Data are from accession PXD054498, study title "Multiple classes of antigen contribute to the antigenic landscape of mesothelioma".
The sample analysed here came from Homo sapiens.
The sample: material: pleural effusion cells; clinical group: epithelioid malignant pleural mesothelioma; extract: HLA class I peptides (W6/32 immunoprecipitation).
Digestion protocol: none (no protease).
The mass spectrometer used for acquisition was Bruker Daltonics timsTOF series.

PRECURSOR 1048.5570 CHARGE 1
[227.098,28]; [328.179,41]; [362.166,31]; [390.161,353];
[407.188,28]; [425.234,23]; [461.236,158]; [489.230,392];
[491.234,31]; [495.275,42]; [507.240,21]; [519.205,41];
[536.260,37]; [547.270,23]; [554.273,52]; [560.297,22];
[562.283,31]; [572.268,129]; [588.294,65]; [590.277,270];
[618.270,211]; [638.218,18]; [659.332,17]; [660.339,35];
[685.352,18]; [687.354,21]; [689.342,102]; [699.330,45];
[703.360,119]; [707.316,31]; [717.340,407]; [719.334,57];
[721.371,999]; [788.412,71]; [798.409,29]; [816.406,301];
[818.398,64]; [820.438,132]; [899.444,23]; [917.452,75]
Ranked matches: {"EVVPEYVTL": "99%"}
PTMs: none; Chemical formula: C49H77N9O16; Monoisotopic mass: 1047.5488 Da; Precursor error: +0.9 ppm; Matched intensity: 76%; Cleavages seen: 7 of 8; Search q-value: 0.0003; Protein: Protein disulfide-isomerase TMX3 (TMX3, Q96JJ7); Protein positions: 186-194; Species: Homo sapiens; Neutral mass: 1047.550 Da; Residues whose order the peaks leave open: E1-V2
Annotated peaks: 495.275: y4 | 721.371: y6 | 820.438: y7 | 328.179: b3 | 425.234: b4 | 554.273: b5 | 717.340: b6 | 816.406: b7 | 917.452: b8 | 703.360: y6-H2O | 536.260: b5-H2O | 699.330: b6-H2O | 899.444: b8-H2O | 689.342: a6 | 788.412: a7 | 227.098: internal PE | 390.161: internal PEY | 489.230: internal VPEY | 590.277: internal PEYVT